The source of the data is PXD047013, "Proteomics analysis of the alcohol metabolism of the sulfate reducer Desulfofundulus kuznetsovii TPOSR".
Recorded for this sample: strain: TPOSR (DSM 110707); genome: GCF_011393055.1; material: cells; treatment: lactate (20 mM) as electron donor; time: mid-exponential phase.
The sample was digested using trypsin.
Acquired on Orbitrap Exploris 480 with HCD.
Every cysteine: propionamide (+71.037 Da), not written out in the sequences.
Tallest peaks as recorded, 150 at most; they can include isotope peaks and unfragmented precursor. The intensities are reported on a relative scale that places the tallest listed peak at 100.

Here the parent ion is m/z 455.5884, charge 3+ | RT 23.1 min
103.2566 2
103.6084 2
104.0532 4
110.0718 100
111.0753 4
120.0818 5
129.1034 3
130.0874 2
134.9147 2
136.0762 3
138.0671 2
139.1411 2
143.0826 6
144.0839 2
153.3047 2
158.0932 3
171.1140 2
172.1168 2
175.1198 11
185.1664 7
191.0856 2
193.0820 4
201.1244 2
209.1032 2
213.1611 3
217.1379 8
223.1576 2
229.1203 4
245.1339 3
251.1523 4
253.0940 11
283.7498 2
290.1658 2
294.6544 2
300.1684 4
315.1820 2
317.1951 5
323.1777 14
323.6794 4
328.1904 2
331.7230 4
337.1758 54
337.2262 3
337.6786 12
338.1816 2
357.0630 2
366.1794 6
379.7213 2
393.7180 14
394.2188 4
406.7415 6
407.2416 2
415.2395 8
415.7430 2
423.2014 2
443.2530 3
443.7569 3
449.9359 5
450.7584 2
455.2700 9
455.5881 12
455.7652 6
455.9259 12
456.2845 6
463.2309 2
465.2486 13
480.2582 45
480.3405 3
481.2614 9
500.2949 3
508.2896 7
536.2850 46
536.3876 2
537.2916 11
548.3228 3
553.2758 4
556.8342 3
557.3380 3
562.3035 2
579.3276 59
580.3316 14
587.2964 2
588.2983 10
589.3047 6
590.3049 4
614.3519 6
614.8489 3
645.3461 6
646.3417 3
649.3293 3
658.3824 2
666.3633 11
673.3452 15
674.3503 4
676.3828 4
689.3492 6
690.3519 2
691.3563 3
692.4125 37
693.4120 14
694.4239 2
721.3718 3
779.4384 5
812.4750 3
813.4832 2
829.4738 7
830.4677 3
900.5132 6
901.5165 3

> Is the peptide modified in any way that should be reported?
No modifications to list.

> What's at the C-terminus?
The residue is arginine (R).

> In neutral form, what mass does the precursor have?
1363.743 Da [(m/z − 1.00728) × 3].

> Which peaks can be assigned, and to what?
- y1 +R, 175.1198
- y3 +AA, 317.1951
- y4 +Y, 480.2582
- y5 +V, 579.3276
- y5++, 290.1658
- y6 +L, 692.4125
- y7 +H, 829.4738
- y7++, 415.2395
- y8 +A, 900.5132
- y8++, 450.7584
- y9++ +V, 500.2949
- y10++ +L, 556.8342
- y11++ +D, 614.3519
- b2 +HD, 253.0940
- b3 +L, 366.1794
- b4 +V, 465.2486
- b5 +A, 536.2850
- b6 +H, 673.3452
- b6++, 337.1758
- b7++ +L, 393.7180
- b8++ +V, 443.2530
- y1-NH3, 158.0932
- y3-NH3, 300.1684
- y4-NH3, 463.2309
- y5-NH3, 562.3035
- y10-NH3++, 548.3228
- a5, 508.2896
- a6, 645.3461
- precursor+++, 455.5881
- internal AA, 143.0826
- internal VA, 171.1140
- internal LV-CO, 185.1664
- internal DL-CO, 201.1244
- internal AH, 209.1032
- internal LV, 213.1611
- internal HL-CO, 223.1576
- internal DL, 229.1203
- internal HL, 251.1523
- internal DLV, 328.1904
- imm H, 110.0718
- imm Y, 136.0762
- imm H iso1, 111.0753
- b6++ iso1, 337.6786
- b6++ iso2, 338.1816
- b7++ iso1, 394.2188
- y7++ iso1, 415.7430
- b8++ iso1, 443.7569
- precursor+++ iso1, 455.9259
- y4 iso1, 481.2614
- b5 iso1, 537.2916
- y10++ iso1, 557.3380
- y5 iso1, 580.3316
- y11++ iso1, 614.8489
- b6 iso1, 674.3503
- y6 iso1, 693.4120
- y8 iso1, 901.5165

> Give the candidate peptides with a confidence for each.
HDLVAHLVYAAR
Chance of being right: 0.99

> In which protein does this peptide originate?
5-methylthioadenosine/S-adenosylhomocysteine deaminase (mtaD, A0A1M6EJ89, Desulfofundulus thermosubterraneus), residues 378 to 389.

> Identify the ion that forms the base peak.
The signal at m/z 110.0718 is annotated imm H: the immonium ion of histidine.

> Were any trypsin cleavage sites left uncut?
Missed cleavages: none.

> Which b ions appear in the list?
b2, b3, b4, b5, b6, b7 and b8.